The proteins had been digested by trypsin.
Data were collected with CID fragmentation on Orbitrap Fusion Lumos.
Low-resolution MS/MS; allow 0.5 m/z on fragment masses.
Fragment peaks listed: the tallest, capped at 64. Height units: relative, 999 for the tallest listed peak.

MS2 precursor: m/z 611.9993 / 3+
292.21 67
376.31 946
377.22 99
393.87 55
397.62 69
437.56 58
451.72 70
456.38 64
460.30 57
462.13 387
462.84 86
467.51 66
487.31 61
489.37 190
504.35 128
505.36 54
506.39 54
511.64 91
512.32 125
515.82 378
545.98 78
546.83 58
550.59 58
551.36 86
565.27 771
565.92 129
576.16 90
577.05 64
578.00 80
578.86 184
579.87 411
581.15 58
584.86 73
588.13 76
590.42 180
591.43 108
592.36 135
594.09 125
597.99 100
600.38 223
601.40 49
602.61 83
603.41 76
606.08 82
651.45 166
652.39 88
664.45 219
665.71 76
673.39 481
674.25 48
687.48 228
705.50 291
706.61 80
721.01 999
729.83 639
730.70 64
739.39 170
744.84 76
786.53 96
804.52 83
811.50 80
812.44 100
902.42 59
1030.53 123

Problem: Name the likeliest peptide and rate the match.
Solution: [TMT6plex]-TNFM[Oxidation]YQVDTLK[TMT6plex] (0.99)

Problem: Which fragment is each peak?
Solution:
y(1)+	376.31
y(2)+	489.37
y(3)+	590.42
y(4)+	705.50
y(5)+	804.52
b(3)+	592.36
b(4)+	739.39
b(5)+	902.42
b(5)++	451.72
b(6)+	1030.53
b(6)++	515.82
b(7)++	565.27
b(9)++	673.39
b(10)++	729.83
y(4)-H2O+	687.48
y(5)-H2O+	786.53
y(5)-H2O++	393.87
b(9)-H2O++	664.45
b(10)-H2O++	721.01
precursor-H2O+++	606.08
y(1)+ M+1	377.22
y(4)+ M+1	706.61